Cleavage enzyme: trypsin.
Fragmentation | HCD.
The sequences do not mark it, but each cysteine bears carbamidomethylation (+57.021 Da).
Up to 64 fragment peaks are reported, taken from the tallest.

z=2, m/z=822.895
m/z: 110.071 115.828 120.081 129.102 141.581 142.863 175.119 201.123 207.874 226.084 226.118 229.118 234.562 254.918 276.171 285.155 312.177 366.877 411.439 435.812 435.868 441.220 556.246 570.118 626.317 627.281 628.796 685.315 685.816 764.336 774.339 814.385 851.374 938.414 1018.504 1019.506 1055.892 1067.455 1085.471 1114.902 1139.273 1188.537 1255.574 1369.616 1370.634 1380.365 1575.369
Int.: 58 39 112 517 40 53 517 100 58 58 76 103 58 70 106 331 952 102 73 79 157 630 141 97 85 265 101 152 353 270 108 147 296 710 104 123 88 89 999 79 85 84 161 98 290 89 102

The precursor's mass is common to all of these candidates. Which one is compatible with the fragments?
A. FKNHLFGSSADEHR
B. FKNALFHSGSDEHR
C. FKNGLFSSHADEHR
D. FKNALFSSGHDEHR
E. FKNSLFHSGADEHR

FKNGLFSSHADEHR, candidate C.

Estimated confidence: confident
Annotated peaks: imm(H) = 110.071, imm(F) = 120.081, y1 = 175.119, b2 = 276.171, internal NGL = 285.155, y2 = 312.177, y3 = 441.220, y4 = 556.246, y5 = 627.281, y12²⁺ = 685.315, y6 = 764.336, precursor-NH3²⁺ = 814.385, y7 = 851.374, y8 = 938.414, b9 = 1018.504, b9 isotope = 1019.506, y9-H2O = 1067.455, y9 = 1085.471, y11 = 1255.574, y12 = 1369.616